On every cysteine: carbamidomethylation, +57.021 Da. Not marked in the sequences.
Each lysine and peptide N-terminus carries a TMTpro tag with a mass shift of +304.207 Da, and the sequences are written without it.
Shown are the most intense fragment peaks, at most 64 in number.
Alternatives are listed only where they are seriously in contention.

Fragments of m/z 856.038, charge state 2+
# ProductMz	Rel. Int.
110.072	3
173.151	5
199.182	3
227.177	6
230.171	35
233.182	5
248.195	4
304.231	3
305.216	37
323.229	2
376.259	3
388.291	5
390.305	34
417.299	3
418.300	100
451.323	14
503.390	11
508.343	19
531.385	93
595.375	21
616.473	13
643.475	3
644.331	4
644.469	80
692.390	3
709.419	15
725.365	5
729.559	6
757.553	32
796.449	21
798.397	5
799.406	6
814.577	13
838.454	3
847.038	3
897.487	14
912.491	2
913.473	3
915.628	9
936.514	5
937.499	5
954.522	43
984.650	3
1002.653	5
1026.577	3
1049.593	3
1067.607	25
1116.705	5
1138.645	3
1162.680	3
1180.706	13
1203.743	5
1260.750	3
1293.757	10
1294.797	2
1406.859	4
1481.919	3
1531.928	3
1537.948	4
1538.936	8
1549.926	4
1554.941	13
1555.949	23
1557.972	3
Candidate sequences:
  LLLLGTSNSGK (confidence 0.99)
Modifications: only the fixed ones
Chemical formula: C64[13C]14H137N15[15N]4O22
Calculated mass: 1710.0537 Da
Bond coverage: 10 of 10
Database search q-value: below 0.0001
Source protein: Guanine nucleotide-binding protein G(z) subunit alpha (Gnaz, O70443)
Position in protein: 36-46
Organism: Mus musculus
Measured neutral mass: 1710.061 Da
Ions assigned: b1 418.300, b2 531.385, b3 644.469, y7 954.522, tag ion 305.216, a1 390.305, b4 757.553, y8 1067.607, y5 796.449, y3 595.375, y2 508.343, y4 709.419, y1 451.323, y6 897.487, a3 616.473, y9 1180.706, b5 814.577, a2 503.390, y10 1293.757, b6 915.628, a4 729.559, internal LL 227.177, b8 1116.705, b9 1203.743, y7-H2O 936.514, b7 1002.653, y7-NH3 937.499, y8-H2O 1049.593, b10 1260.750, internal LL-CO 199.182, p-H2O(2+) 847.038, y4-NH3 692.390, y9-H2O 1162.680, b7-H2O 984.650

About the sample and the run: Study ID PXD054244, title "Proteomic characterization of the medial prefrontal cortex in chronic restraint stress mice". Origin (species): Mus musculus. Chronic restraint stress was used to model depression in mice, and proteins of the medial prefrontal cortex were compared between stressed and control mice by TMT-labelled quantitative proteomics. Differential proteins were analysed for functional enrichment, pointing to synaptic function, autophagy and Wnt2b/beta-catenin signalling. Recorded for this sample: material: medial prefrontal cortex. Proteolysis was carried out with trypsin. Instrument of acquisition: Orbitrap Fusion Lumos.